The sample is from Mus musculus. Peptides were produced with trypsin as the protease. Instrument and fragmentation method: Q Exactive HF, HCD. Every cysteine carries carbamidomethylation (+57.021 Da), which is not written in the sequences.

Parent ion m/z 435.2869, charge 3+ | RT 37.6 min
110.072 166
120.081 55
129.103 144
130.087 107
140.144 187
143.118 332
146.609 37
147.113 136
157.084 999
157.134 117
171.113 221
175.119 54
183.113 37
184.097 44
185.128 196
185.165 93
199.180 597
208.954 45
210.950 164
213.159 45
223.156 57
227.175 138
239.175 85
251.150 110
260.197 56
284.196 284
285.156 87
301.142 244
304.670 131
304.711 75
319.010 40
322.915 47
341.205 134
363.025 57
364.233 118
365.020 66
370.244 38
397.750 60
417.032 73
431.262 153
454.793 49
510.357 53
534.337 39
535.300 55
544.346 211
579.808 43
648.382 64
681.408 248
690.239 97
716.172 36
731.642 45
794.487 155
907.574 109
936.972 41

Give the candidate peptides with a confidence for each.
ILAVILHLGNLK
Reliability: firm

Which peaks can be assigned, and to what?
| m/z | ion |
|---|---|
| 199.18 | a2+ |
| 284.20 | LAV internal |
| 681.41 | y6+ |
| 544.35 | y5+ |
| 110.07 | immonium H |
| 794.49 | y7+ |
| 431.26 | y4+ |
| 129.10 | y1-H2O+ |
| 227.18 | b2+ |
| 147.11 | y1+ |
| 341.21 | y6++ |
| 364.23 | ILH internal |
| 907.57 | y8+ |
| 130.09 | y1-NH3+ |
| 285.16 | LGN internal |
| 397.75 | y7++ |
| 260.20 | y2+ |

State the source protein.
Unconventional myosin-Id (Myo1d, Q5SYD0), residues 270 to 281.

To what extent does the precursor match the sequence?
The m/z calculates to 435.2869, so the error is +0.1 ppm.